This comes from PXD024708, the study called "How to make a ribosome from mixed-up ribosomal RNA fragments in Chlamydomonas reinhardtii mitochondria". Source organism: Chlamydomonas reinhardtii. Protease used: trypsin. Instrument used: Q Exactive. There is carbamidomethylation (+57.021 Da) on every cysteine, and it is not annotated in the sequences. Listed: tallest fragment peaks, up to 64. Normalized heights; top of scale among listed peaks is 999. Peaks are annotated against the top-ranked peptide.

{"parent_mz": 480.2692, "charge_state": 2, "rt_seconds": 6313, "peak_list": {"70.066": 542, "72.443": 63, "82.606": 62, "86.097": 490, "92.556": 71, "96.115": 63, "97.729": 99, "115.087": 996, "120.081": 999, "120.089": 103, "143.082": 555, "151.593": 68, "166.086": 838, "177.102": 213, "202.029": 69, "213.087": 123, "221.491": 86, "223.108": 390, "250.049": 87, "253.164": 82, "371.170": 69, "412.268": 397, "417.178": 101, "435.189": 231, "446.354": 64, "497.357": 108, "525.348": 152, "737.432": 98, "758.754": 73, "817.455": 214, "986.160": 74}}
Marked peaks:
m/z 166.086: y(1)
m/z 223.108: y(2)
m/z 435.189: y(4)
m/z 817.455: y(7)
m/z 143.082: b(2)
m/z 412.268: b(4)
m/z 525.348: b(5)
m/z 737.432: b(7)
m/z 417.178: y(4)-18
m/z 115.087: a(2)
m/z 497.357: a(5)
m/z 213.087: internal PD
m/z 70.066: imm. P
m/z 86.097: imm. L/I
m/z 120.081: imm. F
Likeliest peptide: AALRIPDGF
Chance of being right: 99%
Other contenders: none in contention
Mass error: +0.2 ppm; Share of listed intensity explained: 82%; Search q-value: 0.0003; Species: Chlamydomonas reinhardtii; Neutral mass: 958.524 Da